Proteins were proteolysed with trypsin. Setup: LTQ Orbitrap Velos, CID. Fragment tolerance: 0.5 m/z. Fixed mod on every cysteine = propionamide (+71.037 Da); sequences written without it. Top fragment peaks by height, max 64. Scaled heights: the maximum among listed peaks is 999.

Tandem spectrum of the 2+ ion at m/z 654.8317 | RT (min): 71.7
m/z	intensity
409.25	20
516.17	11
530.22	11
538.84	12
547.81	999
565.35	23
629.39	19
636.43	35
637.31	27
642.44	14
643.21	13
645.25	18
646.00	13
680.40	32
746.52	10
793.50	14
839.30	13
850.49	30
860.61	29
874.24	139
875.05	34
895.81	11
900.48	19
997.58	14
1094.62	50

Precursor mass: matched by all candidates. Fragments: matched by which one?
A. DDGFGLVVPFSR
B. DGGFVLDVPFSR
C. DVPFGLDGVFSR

DVPFGLDGVFSR, listed as C.

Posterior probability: 99%
Marked peaks: 409.25: y3, 547.81: y10 2+, 565.35: y5, 629.39: b6, 680.40: y6, 850.49: y8, 900.48: b9, 1094.62: y10